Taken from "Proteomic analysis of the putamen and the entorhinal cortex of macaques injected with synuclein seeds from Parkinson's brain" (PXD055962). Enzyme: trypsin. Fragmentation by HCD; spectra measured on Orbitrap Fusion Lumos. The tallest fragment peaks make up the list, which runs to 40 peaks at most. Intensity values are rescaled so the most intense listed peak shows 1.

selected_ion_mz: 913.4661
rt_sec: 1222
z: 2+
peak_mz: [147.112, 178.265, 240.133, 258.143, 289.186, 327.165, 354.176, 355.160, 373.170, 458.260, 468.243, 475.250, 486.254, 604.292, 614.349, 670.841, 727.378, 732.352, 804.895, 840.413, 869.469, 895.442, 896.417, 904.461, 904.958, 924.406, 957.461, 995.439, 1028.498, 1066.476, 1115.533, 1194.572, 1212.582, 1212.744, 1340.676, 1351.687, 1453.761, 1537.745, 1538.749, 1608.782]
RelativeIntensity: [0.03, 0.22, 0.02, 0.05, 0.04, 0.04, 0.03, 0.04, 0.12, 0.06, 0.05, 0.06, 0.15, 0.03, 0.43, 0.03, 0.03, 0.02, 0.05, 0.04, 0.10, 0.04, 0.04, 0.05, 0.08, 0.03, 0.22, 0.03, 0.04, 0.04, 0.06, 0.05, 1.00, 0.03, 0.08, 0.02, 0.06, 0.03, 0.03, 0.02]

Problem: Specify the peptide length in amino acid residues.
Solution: 17 amino acid residues.

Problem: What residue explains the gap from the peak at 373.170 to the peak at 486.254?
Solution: Here the gap is 113.084, a match for leucine or isoleucine (L/I) with its residue mass of 113.084.

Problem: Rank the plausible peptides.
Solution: KEDLKPSAPQQEGEAAK
Confidence: almost certain, 99%

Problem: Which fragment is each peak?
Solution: 147.112 y1 | 240.133 b2-H2O | 258.143 b2 | 289.186 y3 | 354.176 internal PQQ | 355.160 b3-H2O | 373.170 b3 | 458.260 a4 | 468.243 b4-H2O | 475.250 y5 | 486.254 b4 | 604.292 y6 | 614.349 b5 | 670.841 y13^2 | 727.378 y14^2 | 732.352 y7 | 804.895 b15^2 | 840.413 b16^2 | 869.469 b8 | 904.461 parent-H2O^2 | 904.958 parent-NH3^2 | 957.461 y9 | 1028.498 y10 | 1115.533 y11 | 1194.572 y12-H2O | 1212.582 y12 | 1340.676 y13 | 1351.687 b12 | 1453.761 y14 | 1537.745 b14 | 1538.749 b14+i | 1608.782 b15

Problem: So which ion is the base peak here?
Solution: m/z 1212.582 = y12; the last 12 residues (PSAPQQEGEAAK), charge 1+.